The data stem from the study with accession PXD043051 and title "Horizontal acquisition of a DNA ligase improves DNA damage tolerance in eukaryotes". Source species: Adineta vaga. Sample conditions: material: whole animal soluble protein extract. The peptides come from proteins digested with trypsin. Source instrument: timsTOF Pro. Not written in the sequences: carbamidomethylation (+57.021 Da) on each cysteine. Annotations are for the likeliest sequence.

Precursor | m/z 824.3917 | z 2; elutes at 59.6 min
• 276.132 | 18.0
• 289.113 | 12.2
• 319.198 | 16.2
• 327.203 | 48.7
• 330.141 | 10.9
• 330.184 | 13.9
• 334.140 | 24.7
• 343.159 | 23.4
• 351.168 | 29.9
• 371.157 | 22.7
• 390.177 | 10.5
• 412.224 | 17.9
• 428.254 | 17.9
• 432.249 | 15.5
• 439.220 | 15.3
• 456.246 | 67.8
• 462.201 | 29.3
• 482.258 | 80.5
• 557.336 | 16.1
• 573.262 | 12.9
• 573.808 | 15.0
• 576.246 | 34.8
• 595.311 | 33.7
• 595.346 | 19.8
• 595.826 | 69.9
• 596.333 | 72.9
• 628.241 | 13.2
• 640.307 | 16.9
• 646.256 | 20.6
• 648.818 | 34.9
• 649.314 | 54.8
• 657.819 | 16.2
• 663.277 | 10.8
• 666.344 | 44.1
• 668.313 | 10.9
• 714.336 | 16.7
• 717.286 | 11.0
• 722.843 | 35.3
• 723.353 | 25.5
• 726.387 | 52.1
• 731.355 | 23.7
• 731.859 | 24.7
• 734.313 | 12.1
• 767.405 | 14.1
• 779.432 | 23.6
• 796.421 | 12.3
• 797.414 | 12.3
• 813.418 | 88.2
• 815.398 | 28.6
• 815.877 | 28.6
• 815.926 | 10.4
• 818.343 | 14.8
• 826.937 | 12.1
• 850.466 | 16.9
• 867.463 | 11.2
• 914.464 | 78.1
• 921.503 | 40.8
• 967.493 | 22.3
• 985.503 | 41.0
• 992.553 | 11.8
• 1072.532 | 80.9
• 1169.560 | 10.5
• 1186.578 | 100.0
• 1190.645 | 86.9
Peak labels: 1186.578 -> y11, 813.418 -> y7, 1072.532 -> y10, 482.258 -> y4, 914.464 -> y8, 649.314 -> y12-NH3++, 726.387 -> y6, 985.503 -> y9, 722.843 -> y13-NH3++, 648.818 -> y12-H2O++, 576.246 -> b5, 462.201 -> b4, 815.877 -> p-NH3++, 334.140 -> b3, 731.859 -> y13++ M+1, 731.355 -> y13++, 967.493 -> y9-H2O, 646.256 -> b6-NH3, 595.346 -> y5, 276.132 -> internal FQ, 319.198 -> y3, 657.819 -> y12++, 818.343 -> b8-NH3, 734.313 -> b7, 717.286 -> b7-NH3, 330.141 -> internal QNS, 663.277 -> b6, 390.177 -> internal FQN, 1169.560 -> y11-NH3
Best candidate: DAFQNSATSMLYATK 99%
Elemental formula: C71H110N18O25S
Cleavages seen: 11 of 14
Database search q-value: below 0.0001
Order taken from the database: D1-A2, A13-K15
Probable second peptide in the scan: LINEPSAAAIAYGLDK/2 at m/z 823.45, with 432.249 -> y4, 595.311 -> y5, 666.344 -> y6, 779.432 -> y7, 796.421 -> b8, 850.466 -> y8, 867.463 -> b9, 921.503 -> y9